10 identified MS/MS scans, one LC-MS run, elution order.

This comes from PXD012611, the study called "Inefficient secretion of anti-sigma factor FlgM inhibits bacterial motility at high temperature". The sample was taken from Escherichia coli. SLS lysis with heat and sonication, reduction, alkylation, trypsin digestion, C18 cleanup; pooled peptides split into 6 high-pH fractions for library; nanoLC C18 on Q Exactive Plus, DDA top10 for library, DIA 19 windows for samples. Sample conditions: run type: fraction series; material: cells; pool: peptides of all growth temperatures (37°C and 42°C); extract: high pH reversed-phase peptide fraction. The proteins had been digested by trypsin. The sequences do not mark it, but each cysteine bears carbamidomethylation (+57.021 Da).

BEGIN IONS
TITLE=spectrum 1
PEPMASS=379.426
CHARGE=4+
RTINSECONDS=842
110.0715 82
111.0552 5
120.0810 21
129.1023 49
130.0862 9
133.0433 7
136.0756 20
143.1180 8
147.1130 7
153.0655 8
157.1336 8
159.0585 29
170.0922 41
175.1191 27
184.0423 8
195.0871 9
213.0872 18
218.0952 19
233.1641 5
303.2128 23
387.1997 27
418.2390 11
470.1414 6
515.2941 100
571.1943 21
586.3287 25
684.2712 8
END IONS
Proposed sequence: NMTGHCDIAPDRK
Chance of being right: 0.90
Other contenders: n/a
Labelled peaks: 110.0715 = Imm-H | 129.1023 = y1-H2O | 130.0862 = y1-NH3 | 133.0433 = Imm-C(cam) | 147.1130 = y1 | 195.0871 = GH internal | 213.0872 = PD internal | 218.0952 = a2 | 303.2128 = y2 | 418.2390 = y3 | 470.1414 = GHCD internal | 515.2941 = y4 | 586.3287 = y5

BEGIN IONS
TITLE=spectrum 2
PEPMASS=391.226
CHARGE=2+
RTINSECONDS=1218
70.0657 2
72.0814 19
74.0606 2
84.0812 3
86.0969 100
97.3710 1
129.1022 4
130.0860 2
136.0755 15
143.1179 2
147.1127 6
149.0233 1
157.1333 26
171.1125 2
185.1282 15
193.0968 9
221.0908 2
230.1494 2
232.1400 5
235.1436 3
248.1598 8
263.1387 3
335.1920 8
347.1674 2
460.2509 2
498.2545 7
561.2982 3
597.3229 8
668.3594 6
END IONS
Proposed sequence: LAVYSTK
Chance of being right: 0.99
Other contenders: n/a
Labelled peaks: 72.0814 = Imm-V | 74.0606 = Imm-T | 84.0812 = Imm-K-NH3 | 86.0969 = Imm-L/I | 129.1022 = y1-H2O | 130.0860 = y1-NH3 | 136.0755 = Imm-Y | 143.1179 = AV-CO internal | 147.1127 = y1 | 157.1333 = a2 | 171.1125 = AV internal | 185.1282 = b2 | 230.1494 = y2-H2O | 235.1436 = VY-CO internal | 248.1598 = y2 | 263.1387 = VY internal | 335.1920 = y3 | 498.2545 = y4 | 597.3229 = y5 | 668.3594 = y6

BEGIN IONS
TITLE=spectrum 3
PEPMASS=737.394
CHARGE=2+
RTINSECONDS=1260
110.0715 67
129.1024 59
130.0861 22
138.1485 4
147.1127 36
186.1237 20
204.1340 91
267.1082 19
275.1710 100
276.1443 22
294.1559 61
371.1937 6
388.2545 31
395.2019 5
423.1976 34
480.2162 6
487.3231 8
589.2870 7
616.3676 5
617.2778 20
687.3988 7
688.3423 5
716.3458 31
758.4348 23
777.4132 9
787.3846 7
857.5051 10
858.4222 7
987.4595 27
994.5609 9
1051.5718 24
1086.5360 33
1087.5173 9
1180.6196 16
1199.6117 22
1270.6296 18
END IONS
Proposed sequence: GVHEGHVAAEVIAGK
Chance of being right: 0.99
Other contenders: n/a
Labelled peaks: 110.0715 = Imm-H | 129.1024 = a2 | 130.0861 = y1-NH3 | 147.1127 = y1 | 186.1237 = y2-H2O | 204.1340 = y2 | 267.1082 = HE internal | 275.1710 = y3 | 276.1443 = b3-H2O | 294.1559 = b3 | 371.1937 = VAAE internal | 388.2545 = y4 | 395.2019 = a4 | 423.1976 = b4 | 480.2162 = b5 | 487.3231 = y5 | 589.2870 = a6 | 616.3676 = y6 | 617.2778 = b6 | 687.3988 = y7 | 716.3458 = b7 | 758.4348 = y8 | 787.3846 = b8 | 857.5051 = y9 | 858.4222 = b9 | 987.4595 = b10 | 994.5609 = y10 | 1051.5718 = y11 | 1086.5360 = b11 | 1180.6196 = y12 | 1199.6117 = b12

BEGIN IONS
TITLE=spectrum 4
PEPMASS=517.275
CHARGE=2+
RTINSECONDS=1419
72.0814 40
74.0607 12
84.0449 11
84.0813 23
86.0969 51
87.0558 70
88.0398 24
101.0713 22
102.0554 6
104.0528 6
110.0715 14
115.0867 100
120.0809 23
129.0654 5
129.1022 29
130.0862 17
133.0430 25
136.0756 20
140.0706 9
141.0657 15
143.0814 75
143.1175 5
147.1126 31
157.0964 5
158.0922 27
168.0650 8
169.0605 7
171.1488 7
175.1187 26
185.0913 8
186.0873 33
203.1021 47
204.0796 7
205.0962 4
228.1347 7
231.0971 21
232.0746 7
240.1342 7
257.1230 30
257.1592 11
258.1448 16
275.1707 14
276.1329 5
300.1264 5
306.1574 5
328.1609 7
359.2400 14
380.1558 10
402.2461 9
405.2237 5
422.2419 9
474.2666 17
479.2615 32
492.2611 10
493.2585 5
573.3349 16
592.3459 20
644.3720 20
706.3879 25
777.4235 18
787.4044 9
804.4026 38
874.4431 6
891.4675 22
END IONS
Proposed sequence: AANANLGFQK
Chance of being right: 0.99
Other contenders: n/a
Labelled peaks: 84.0449 = Imm-Q-NH3 | 84.0813 = Imm-K-NH3 | 86.0969 = Imm-L/I | 87.0558 = Imm-N | 101.0713 = Imm-Q | 115.0867 = a2 | 120.0809 = Imm-F | 129.1022 = y1-H2O | 130.0862 = y1-NH3 | 143.0814 = b2 | 147.1126 = y1 | 158.0922 = AN-CO internal | 186.0873 = AN internal | 205.0962 = GF internal | 228.1347 = NL internal | 257.1230 = b3 | 257.1592 = y2-H2O | 258.1448 = y2-NH3 | 275.1707 = y2 | 276.1329 = FQ internal | 328.1609 = b4 | 422.2419 = y3 | 479.2615 = y4 | 592.3459 = y5 | 706.3879 = y6 | 777.4235 = y7 | 874.4431 = y8-NH3 | 891.4675 = y8
Looks chimeric with: TECAVDAIR, 2+, precursor 517.75. Ions: 175.1187 = y1 | 231.0971 = b2 | 359.2400 = y3 | 474.2666 = y4 | 573.3349 = y5 | 644.3720 = y6 | 804.4026 = y7

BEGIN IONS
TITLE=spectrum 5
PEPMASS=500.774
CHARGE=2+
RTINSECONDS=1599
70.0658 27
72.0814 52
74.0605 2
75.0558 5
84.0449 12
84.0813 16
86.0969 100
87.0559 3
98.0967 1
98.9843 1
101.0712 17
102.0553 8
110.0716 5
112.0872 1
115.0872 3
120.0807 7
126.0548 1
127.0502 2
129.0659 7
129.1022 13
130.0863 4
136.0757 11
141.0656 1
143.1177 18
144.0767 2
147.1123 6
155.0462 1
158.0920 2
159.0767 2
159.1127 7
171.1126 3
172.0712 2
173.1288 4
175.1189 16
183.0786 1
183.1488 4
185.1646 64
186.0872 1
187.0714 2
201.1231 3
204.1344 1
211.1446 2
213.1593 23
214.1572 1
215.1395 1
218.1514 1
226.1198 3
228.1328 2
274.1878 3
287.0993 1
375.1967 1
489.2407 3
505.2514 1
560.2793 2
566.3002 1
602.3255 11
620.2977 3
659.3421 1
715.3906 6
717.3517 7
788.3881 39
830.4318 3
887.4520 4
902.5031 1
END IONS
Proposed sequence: LVADINAER
Chance of being right: 0.99
Other contenders: n/a
Labelled peaks: 72.0814 = Imm-V | 84.0449 = Imm-E-H2O | 86.0969 = Imm-L/I | 87.0559 = Imm-N | 102.0553 = Imm-E | 112.0872 = Imm-R-NH3 | 143.1177 = VA-CO internal | 158.0920 = y1-NH3 | 159.0767 = AD-CO internal | 171.1126 = VA internal | 175.1189 = y1 | 185.1646 = a2 | 186.0872 = NA internal | 187.0714 = AD internal | 213.1593 = b2 | 228.1328 = IN internal | 375.1967 = y3 | 489.2407 = y4 | 602.3255 = y5 | 717.3517 = y6 | 788.3881 = y7 | 887.4520 = y8

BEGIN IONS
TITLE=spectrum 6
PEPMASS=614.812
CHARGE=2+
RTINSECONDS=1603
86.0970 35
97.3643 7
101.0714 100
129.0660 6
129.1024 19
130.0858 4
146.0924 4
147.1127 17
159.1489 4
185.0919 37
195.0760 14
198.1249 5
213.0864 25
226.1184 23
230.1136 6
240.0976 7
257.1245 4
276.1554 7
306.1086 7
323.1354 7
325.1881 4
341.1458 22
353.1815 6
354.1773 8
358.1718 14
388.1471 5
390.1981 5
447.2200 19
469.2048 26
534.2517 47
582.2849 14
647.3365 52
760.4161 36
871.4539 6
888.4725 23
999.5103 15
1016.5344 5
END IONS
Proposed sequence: DPQQIISGNEK
Chance of being right: 0.99
Other contenders: n/a
Labelled peaks: 86.0970 = Imm-L/I | 101.0714 = Imm-Q | 129.1024 = y1-H2O | 130.0858 = y1-NH3 | 147.1127 = y1 | 185.0919 = a2 | 195.0760 = b2-H2O | 198.1249 = PQ-CO internal | 213.0864 = b2 | 226.1184 = PQ internal | 257.1245 = QQ internal | 276.1554 = y2 | 323.1354 = b3-H2O | 341.1458 = b3 | 354.1773 = PQQ internal | 388.1471 = SGNE internal | 390.1981 = y3 | 447.2200 = y4 | 469.2048 = b4 | 534.2517 = y5 | 582.2849 = b5 | 647.3365 = y6 | 760.4161 = y7 | 871.4539 = y8-NH3 | 888.4725 = y8 | 999.5103 = y9-NH3 | 1016.5344 = y9

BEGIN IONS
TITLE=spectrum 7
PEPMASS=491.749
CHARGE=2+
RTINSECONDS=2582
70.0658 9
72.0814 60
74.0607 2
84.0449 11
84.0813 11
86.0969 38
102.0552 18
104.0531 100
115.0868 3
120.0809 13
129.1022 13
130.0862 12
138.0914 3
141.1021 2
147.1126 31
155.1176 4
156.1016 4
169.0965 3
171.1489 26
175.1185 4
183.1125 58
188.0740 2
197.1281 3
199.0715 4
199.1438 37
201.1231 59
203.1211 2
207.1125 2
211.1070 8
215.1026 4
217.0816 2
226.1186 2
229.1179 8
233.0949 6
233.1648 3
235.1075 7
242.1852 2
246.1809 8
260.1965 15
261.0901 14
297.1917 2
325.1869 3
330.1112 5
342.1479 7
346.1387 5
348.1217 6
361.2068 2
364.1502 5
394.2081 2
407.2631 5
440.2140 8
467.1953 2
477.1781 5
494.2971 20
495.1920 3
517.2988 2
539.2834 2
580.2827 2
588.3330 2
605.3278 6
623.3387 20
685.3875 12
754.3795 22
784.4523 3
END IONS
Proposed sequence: EVMESFIK
Chance of being right: 0.99
Other contenders: n/a
Labelled peaks: 72.0814 = Imm-V | 84.0449 = Imm-E-H2O | 84.0813 = Imm-K-NH3 | 86.0969 = Imm-L/I | 102.0552 = a1 | 104.0531 = Imm-M | 120.0809 = Imm-F | 129.1022 = y1-H2O | 130.0862 = y1-NH3 | 147.1126 = y1 | 199.0715 = ES-H2O internal | 201.1231 = a2 | 207.1125 = SF-CO internal | 211.1070 = b2-H2O | 217.0816 = ES internal | 229.1179 = b2 | 233.0949 = ME-CO internal | 235.1075 = SF internal | 242.1852 = y2-H2O | 260.1965 = y2 | 261.0901 = ME internal | 330.1112 = MES-H2O internal | 342.1479 = b3-H2O | 346.1387 = ESF-H2O internal | 348.1217 = MES internal | 364.1502 = ESF internal | 407.2631 = y3 | 494.2971 = y4 | 495.1920 = MESF internal | 605.3278 = y5-H2O | 623.3387 = y5 | 754.3795 = y6

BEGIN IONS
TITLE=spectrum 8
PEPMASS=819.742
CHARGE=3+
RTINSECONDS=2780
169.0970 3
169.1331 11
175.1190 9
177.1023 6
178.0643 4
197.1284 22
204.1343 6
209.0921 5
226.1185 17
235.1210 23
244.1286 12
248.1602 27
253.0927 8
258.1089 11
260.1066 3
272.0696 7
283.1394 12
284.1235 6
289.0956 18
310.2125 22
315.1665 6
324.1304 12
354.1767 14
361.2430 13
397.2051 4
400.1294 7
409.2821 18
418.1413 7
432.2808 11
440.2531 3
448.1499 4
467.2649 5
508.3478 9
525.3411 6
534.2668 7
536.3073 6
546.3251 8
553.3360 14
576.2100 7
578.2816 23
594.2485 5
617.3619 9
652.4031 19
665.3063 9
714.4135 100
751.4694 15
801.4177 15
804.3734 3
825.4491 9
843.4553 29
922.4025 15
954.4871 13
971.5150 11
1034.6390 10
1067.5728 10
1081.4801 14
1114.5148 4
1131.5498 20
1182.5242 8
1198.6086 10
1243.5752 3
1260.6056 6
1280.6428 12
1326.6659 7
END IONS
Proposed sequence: DKPVIVVDGSGMQCQEPANALTK
Chance of being right: 0.99
Other contenders: n/a
Labelled peaks: 169.0970 = PA internal | 169.1331 = PV-CO internal | 197.1284 = PV internal | 226.1185 = b2-H2O | 244.1286 = b2 | 248.1602 = y2 | 258.1089 = QE internal | 260.1066 = MQ internal | 283.1394 = PAN internal | 289.0956 = QC internal | 310.2125 = PVI internal | 354.1767 = PANA internal | 361.2430 = y3 | 400.1294 = CQE-H2O internal | 409.2821 = PVIV internal | 418.1413 = CQE internal | 432.2808 = y4 | 440.2531 = b4 | 508.3478 = PVIVV internal | 525.3411 = a5 | 536.3073 = b5-NH3 | 546.3251 = y5 | 553.3360 = b5 | 617.3619 = y6 | 652.4031 = b6 | 714.4135 = y7 | 751.4694 = b7 | 825.4491 = y8-H2O | 843.4553 = y8 | 954.4871 = y9-NH3 | 971.5150 = y9 | 1067.5728 = b11 | 1114.5148 = y10-NH3 | 1131.5498 = y10 | 1198.6086 = b12 | 1326.6659 = b13

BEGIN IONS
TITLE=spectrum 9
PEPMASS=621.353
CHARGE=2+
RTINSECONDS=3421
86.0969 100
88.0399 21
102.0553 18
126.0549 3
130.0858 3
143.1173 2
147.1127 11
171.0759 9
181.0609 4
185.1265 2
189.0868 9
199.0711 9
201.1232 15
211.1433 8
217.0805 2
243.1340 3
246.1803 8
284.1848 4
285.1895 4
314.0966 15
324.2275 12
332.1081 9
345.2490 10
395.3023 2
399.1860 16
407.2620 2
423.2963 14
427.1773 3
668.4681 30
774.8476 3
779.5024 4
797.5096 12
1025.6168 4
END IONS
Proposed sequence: ESDIEPLIVVK
Chance of being right: 0.99
Other contenders: n/a
Labelled peaks: 86.0969 = Imm-L/I | 88.0399 = Imm-D | 102.0553 = a1 | 130.0858 = y1-NH3 | 147.1127 = y1 | 189.0868 = a2 | 199.0711 = b2-H2O | 211.1433 = PL internal | 217.0805 = b2 | 243.1340 = IE internal | 246.1803 = y2 | 314.0966 = b3-H2O | 324.2275 = PLI internal | 332.1081 = b3 | 345.2490 = y3 | 423.2963 = PLIV internal | 427.1773 = b4-H2O | 668.4681 = y6 | 779.5024 = y7-H2O | 797.5096 = y7 | 1025.6168 = y9

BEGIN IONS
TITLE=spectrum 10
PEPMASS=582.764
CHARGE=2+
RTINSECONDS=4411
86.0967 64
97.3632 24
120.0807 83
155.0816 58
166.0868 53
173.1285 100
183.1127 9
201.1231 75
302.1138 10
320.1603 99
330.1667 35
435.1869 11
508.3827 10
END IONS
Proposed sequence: SIEVDWDPGF
Chance of being right: 0.99
Other contenders: n/a
Labelled peaks: 86.0967 = Imm-L/I | 120.0807 = Imm-F | 155.0816 = PG internal | 166.0868 = y1 | 173.1285 = a2 | 183.1127 = b2-H2O | 201.1231 = b2 | 302.1138 = DW internal | 320.1603 = y3 | 330.1667 = b3 | 435.1869 = y4